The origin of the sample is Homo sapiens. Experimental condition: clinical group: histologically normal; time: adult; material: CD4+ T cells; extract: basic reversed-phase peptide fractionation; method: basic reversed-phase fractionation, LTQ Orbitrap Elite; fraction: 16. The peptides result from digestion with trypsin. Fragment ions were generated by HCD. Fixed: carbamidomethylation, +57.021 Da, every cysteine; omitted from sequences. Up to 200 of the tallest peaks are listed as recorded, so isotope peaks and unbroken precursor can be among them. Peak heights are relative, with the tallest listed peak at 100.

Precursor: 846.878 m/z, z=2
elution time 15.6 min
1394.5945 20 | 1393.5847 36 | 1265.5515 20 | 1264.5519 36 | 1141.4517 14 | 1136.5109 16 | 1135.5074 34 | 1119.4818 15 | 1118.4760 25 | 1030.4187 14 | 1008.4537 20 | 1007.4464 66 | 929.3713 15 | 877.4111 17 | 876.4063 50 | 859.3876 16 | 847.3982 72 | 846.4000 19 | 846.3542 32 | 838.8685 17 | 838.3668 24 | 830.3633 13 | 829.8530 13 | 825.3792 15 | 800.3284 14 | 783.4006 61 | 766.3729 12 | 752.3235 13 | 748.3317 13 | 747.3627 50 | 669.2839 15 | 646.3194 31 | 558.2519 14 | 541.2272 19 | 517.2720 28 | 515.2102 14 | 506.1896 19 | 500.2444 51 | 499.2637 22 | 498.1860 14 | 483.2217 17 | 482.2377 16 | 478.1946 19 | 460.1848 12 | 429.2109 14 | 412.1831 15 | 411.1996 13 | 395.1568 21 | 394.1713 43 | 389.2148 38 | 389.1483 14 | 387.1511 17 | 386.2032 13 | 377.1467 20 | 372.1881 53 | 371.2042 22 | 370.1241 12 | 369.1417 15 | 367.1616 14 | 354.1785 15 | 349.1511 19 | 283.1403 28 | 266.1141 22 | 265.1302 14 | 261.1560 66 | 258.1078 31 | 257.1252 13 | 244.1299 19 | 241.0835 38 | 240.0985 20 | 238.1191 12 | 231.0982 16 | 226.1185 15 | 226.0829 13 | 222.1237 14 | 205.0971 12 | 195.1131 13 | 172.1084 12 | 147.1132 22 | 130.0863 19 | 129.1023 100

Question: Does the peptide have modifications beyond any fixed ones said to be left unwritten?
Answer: Yes, carbamylation on the N-terminus.

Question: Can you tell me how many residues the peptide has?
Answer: Number of residues: 13.

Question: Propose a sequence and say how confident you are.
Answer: [+43.0058]-KQEEQMETEQQNK
Probability correct: 99%

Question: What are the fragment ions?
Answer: 129.1023: y1-H2O, 130.0863: y1-NH3, 147.1132: y1, 172.1084: b1, 231.0982: int(ET), 240.0985: int(QE-H2O), 244.1299: y2-NH3, 257.1252: int(QQ), 258.1078: int(QE), 261.1560: y2, 283.1403: b2-NH3, 369.1417: int(QEE-H2O), 371.2042: y3-H2O, 372.1881: y3-NH3, 387.1511: int(QEE), 389.1483: int(EQM), 389.2148: y3, 411.1996: b3-H2O, 412.1831: b3-NH3, 429.2109: b3, 499.2637: y4-H2O, 500.2444: y4-NH3, 515.2102: int(QEEQ), 517.2720: y4, 541.2272: b4-NH3, 558.2519: b4, 646.3194: y5, 669.2839: b5-NH3, 747.3627: y6, 752.3235: y12-H2O 2+, 800.3284: b6-NH3, 838.3668: precursor-NH3 2+, 838.8685: precursor-NH3 2+ isotope, 859.3876: y7-NH3, 876.4063: y7, 877.4111: y7 isotope, 929.3713: b7-NH3, 1007.4464: y8, 1008.4537: y8 isotope, 1030.4187: b8-NH3, 1118.4760: y9-NH3, 1119.4818: y9-NH3 isotope, 1135.5074: y9, 1136.5109: y9 isotope, 1264.5519: y10, 1265.5515: y10 isotope, 1393.5847: y11, 1394.5945: y11 isotope

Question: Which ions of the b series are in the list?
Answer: b1, b3 and b4.

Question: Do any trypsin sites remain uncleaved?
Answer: 1 (after K1).